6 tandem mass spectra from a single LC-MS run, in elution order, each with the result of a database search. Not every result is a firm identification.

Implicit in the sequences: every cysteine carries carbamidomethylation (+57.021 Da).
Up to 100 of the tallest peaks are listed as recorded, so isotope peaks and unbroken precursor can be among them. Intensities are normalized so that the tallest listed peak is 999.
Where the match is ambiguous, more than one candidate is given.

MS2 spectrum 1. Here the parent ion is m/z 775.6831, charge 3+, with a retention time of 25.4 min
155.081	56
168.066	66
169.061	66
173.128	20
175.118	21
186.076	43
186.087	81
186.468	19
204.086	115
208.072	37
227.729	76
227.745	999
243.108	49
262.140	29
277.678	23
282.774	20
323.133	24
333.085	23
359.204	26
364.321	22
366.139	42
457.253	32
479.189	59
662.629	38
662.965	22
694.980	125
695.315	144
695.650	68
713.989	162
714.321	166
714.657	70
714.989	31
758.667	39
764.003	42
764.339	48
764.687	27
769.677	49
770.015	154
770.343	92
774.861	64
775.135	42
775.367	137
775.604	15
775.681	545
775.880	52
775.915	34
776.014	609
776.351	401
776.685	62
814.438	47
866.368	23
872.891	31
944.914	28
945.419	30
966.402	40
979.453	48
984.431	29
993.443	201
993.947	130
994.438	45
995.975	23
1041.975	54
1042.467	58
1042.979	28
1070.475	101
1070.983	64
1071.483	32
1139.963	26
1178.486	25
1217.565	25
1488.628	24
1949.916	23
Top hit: GQGPPGSGQSQQHIECVVCGDK, probability 90%
Peak annotations:
b2-NH3: 169.061
b2: 186.087
b3: 243.108
y2: 262.140
b4-NH3: 323.133
internal CGD: 333.085
y4: 479.189
y19+++: 694.980
y19+++ 13C: 695.315
y19+++ 13C2: 695.650
y20+++: 713.989
y20+++ 13C: 714.321
y20+++ 13C2: 714.657
y20+++ 13C3: 714.989
p-H2O+++: 769.677
p-NH3+++: 770.015
p-NH3+++ 13C: 770.343
p+++: 775.681
p+++ 13C: 776.014
p+++ 13C2: 776.351
p+++ 13C3: 776.685
y15++: 872.891
y17++: 944.914
y17++ 13C: 945.419
y8: 966.402
y18-H2O++: 984.431
y18++: 993.443
y18++ 13C: 993.947
y19++: 1041.975
y20++: 1070.475
y20++ 13C: 1070.983
y20++ 13C2: 1071.483

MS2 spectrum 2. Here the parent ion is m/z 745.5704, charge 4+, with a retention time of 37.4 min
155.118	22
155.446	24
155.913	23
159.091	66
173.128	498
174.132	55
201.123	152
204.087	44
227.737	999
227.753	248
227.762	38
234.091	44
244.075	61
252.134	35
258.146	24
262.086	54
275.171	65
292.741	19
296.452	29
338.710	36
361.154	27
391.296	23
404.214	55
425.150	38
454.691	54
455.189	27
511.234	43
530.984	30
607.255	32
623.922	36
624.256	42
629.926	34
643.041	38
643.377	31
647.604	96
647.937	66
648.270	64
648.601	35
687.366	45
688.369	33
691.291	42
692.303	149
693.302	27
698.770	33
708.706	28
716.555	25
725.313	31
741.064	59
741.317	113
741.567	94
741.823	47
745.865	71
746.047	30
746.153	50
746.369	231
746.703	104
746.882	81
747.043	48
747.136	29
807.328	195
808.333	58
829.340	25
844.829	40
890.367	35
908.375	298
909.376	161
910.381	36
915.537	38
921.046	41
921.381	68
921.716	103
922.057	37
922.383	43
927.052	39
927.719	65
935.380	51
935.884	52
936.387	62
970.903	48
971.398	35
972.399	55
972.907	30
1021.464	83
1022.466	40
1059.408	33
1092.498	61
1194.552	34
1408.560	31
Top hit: TVCTYWEDFHSCTVTALTDCQEGAK, probability 90%
Peak annotations:
immonium W: 159.091
a2: 173.128
a2 13C: 174.132
b2: 201.123
internal CT-CO: 234.091
internal CT-H2O: 244.075
y3-NH3: 258.146
internal CT: 262.086
y3: 275.171
b3: 361.154
y4: 404.214
internal CTY: 425.150
y8++: 454.691
y8++ 13C: 455.189
y9++: 511.234
b5-H2O: 607.255
y6: 692.303
y6 13C: 693.302
p-H2O++++: 741.064
p-NH3++++: 741.317
p-NH3++++ 13C: 741.567
p-NH3++++ 13C2: 741.823
y7: 807.328
y7 13C: 808.333
y8-H2O: 890.367
y8: 908.375
y8 13C: 909.376
y8 13C2: 910.381
y23+++: 927.052
b15-H2O++: 935.380
b15-H2O++ 13C: 935.884
b15-H2O++ 13C2: 936.387
b16-H2O++: 970.903
b16-H2O++ 13C: 971.398
y9: 1021.464
y9 13C: 1022.466
y10: 1092.498
b11-H2O: 1408.560

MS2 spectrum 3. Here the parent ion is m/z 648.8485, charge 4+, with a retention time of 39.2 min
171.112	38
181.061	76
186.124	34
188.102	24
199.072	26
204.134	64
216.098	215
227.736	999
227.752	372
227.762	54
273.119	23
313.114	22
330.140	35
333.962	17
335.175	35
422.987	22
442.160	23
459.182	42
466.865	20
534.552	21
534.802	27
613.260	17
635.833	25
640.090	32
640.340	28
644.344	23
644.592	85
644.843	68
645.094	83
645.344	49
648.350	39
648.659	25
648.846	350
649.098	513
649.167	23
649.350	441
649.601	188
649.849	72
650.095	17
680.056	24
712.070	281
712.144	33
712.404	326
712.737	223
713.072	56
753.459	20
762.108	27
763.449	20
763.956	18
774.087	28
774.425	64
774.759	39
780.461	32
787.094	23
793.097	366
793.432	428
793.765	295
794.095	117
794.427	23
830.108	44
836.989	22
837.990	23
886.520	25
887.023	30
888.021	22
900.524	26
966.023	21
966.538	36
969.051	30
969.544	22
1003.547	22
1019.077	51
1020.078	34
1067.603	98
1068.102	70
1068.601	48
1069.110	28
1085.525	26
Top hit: SQGGEPTYNVAVGRAGRVLVFVMGK, probability 90%
Peak annotations:
y2-H2O: 186.124
a2: 188.102
b2-NH3: 199.072
y2: 204.134
b2: 216.098
b3: 273.119
b4-NH3: 313.114
b4: 330.140
y3: 335.175
b5-NH3: 442.160
b5: 459.182
p-H2O++++: 644.344
p-NH3++++: 644.592
p-NH3++++ 13C: 644.843
p-NH3++++ 13C2: 645.094
p-NH3++++ 13C3: 645.344
p++++: 648.846
p++++ 13C: 649.098
p++++ 13C2: 649.350
p++++ 13C3: 649.601
y20+++: 712.070
y20+++ 13C: 712.404
y20+++ 13C2: 712.737
y20+++ 13C3: 713.072
y22+++: 774.087
y22+++ 13C: 774.425
y22+++ 13C2: 774.759
y15++: 780.461
y23+++: 793.097
y23+++ 13C: 793.432
y23+++ 13C2: 793.765
y23+++ 13C3: 794.095
y17++: 887.023
y19++: 1019.077
y20++: 1067.603
y20++ 13C: 1068.102
y20++ 13C2: 1068.601
y20++ 13C3: 1069.110

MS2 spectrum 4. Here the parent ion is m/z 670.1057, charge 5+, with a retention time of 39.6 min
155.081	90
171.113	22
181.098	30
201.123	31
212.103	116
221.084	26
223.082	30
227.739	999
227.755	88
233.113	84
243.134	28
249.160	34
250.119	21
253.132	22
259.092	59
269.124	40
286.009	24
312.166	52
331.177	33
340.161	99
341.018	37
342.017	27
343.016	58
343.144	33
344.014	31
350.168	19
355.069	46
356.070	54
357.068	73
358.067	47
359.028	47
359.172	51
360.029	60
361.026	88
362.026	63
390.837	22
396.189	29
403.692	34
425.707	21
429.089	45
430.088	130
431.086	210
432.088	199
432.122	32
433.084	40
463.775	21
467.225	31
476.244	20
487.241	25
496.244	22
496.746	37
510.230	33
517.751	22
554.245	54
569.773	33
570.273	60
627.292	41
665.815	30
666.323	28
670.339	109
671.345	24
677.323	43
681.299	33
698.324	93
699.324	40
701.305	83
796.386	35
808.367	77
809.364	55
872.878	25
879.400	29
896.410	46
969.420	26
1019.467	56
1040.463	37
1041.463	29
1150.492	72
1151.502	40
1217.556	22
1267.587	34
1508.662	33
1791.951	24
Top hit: LYQSAGGMPGGMPGGFPGGGAPPSGGASSGPTIEEVD, probability 60%
Peak annotations:
y2: 233.113
a2: 249.160
b7: 677.323
b8: 808.367
b8 13C: 809.364
b11: 1019.467
b12: 1150.492
b12 13C: 1151.502
b16: 1508.662

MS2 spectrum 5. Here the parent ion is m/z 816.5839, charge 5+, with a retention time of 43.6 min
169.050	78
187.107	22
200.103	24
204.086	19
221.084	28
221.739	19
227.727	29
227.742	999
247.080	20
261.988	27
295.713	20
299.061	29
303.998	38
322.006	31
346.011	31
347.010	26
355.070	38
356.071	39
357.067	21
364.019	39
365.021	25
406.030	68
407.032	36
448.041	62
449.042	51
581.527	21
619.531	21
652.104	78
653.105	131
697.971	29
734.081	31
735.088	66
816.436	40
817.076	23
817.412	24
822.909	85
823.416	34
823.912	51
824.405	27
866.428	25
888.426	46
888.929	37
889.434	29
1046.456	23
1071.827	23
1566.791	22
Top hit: AQFMSLWDGLDTDHSCQVIVMGATNRPQDLDSAIMR, probability 60%
Peak annotations:
b2: 200.103
y15++: 822.909
y15++ 13C: 823.416
y15++ 13C2: 823.912
y16++: 888.426
y16++ 13C: 888.929
y16++ 13C2: 889.434
b18++: 1046.456

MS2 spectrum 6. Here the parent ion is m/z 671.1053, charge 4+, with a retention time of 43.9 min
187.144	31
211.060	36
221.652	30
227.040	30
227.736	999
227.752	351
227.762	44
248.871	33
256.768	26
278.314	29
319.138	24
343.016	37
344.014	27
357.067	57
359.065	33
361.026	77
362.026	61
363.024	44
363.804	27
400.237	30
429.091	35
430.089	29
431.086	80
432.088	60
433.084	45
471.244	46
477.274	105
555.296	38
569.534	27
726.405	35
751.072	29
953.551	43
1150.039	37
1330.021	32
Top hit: LDEILAAAQQTISASESPGPGGLASLGK, probability 60%
Peak annotations:
y9++: 400.237
b4: 471.244
y11++: 477.274
b7: 726.405
y11: 953.551

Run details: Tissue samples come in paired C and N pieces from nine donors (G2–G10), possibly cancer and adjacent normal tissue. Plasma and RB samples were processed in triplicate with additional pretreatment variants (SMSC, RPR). Digestion enzyme: trypsin. Fragmentation | HCD.